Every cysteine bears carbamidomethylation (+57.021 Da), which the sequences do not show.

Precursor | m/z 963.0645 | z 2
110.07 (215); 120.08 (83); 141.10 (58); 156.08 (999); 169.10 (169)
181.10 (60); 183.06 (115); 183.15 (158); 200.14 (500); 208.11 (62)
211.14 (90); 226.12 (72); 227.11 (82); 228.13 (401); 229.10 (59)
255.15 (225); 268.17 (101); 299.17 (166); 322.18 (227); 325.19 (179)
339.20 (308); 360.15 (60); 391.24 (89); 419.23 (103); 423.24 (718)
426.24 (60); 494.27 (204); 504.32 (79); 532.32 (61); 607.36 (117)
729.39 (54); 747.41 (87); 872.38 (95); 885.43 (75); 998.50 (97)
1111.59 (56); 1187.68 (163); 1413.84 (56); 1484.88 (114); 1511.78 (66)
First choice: QPLPLNTLNLTILAPAVH
Assignment confidence: fairly high
Modified residues: none | Molecular formula: C89H149N23O24 | Monoisotopic mass: 1924.1146 Da | Error: -0.1 ppm | Share of listed intensity explained: 79% | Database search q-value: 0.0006 | Precursor neutral mass: 1924.114 Da | Residues the ladder does not order: Q1-P2, P4-I12, P15-A16
What each peak is: 110.07 is imm H, 141.10 is internal AP-28, 156.08 is y1, 169.10 is internal AP, 183.15 is internal PL-28, 200.14 is internal LN-28, 208.11 is b2-18, 211.14 is internal PL, 226.12 is b2, 228.13 is internal LN, 255.15 is y2, 268.17 is internal PAV, 322.18 is b3-17, 325.19 is internal PLN, 339.20 is b3, 419.23 is b4-17, 423.24 is y4, 494.27 is y5, 532.32 is b5-17, 607.36 is y6, 1187.68 is b11-18, 1413.84 is b13-18, 1484.88 is b14-18

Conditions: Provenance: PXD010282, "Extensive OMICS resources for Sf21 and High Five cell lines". Species in the dataset: Spodoptera frugiperda and Trichoplusia ni. The enzyme used for digestion was trypsin. Note that fragments of known charge are reported as if singly charged.